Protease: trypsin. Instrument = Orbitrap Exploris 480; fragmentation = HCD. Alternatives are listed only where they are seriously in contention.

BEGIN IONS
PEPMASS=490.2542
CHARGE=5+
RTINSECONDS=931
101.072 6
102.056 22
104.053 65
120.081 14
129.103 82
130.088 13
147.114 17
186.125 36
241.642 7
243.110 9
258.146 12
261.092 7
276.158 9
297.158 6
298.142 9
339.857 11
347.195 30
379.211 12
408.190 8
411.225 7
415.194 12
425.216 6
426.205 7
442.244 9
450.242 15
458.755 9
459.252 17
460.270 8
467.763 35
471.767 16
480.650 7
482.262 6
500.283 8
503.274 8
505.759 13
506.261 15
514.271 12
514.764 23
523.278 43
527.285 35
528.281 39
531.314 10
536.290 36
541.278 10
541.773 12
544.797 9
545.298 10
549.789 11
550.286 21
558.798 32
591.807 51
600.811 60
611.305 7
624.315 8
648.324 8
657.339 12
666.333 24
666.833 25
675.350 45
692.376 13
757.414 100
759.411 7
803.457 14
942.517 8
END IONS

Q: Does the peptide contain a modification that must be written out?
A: None.

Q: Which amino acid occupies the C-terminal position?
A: K = lysine.

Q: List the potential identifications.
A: EREIFKNQAMEEGKPEAIAEK
Probability: 0.99

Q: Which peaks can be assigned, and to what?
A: 147.114 [y1], 276.158 [y2], 347.195 [y3], 531.314 [y5], 757.414 [y7], 379.211 [y7^2], 471.767 [y9^2], 536.290 [y10^2], 600.811 [y11^2], 666.333 [y12^2], 415.194 [b3], 528.281 [b4], 675.350 [b5], 459.252 [b7^2], 523.278 [b8^2], 558.798 [b9^2], 624.315 [b10^2], 129.103 [y1-H2O], 130.088 [y1-NH3], 258.146 [y2-H2O], 527.285 [y10-H2O^2], 591.807 [y11-H2O^2], 657.339 [b5-H2O], 450.242 [b7-H2O^2], 514.271 [b8-H2O^2], 514.764 [b8-NH3^2], 549.789 [b9-H2O^2], 550.286 [b9-NH3^2], 102.056 [a1], 500.283 [a4], 186.125 [int GK], 243.110 [int NQ], 261.092 [int ME], 298.142 [int PEA], 411.225 [int PEAI], 442.244 [int KNQA], 482.262 [int PEAIA], 611.305 [int PEAIAE], 101.072 [immonium Q], 104.053 [immonium M], 120.081 [immonium F], 666.833 [y12^2+i]

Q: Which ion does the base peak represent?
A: m/z: 757.414 | Ion: y7 | Description: the last 7 residues (PEAIAEK), charge 1+

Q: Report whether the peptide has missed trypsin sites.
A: n = 2; after R2 and K6.

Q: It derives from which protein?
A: Elongation factor Ts (tsf, A0A4V0YQI2, Solidesulfovibrio carbinolicus), residues 123 to 143.

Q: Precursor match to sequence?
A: Theoretical m/z 490.2505; mass error +7.5 ppm.